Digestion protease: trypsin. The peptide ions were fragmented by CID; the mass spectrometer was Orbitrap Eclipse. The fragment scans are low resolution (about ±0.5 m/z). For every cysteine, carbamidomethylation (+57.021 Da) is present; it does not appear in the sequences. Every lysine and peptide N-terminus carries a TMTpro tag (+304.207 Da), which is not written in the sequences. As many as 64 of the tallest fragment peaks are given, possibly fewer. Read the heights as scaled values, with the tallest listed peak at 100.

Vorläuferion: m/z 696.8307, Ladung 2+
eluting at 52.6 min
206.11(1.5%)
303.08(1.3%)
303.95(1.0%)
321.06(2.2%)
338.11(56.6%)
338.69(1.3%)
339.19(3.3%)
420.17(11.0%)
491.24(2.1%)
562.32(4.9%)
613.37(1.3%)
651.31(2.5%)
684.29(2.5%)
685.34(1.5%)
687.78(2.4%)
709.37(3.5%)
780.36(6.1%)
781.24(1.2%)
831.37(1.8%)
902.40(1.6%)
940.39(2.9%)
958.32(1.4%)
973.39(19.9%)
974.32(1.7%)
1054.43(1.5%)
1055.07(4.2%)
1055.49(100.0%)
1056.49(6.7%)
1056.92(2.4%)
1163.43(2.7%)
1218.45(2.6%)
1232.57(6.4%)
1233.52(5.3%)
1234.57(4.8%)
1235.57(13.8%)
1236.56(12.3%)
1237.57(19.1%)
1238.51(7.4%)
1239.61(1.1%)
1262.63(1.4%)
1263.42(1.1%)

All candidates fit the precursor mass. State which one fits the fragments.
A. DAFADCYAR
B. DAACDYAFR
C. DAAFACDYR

C - DAAFACDYR.

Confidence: confident, 99%
Assignments: 321.06 y2-NH3, 338.11 y2, 420.17 b1, 491.24 b2, 562.32 b3, 684.29 y5, 685.34 y5 iso1, 687.78 p-H2O++, 709.37 b4, 780.36 b5, 781.24 b5 iso1, 940.39 b6, 973.39 y8, 974.32 y8 iso1, 1055.49 b7, 1056.49 b7 iso1, 1218.45 b8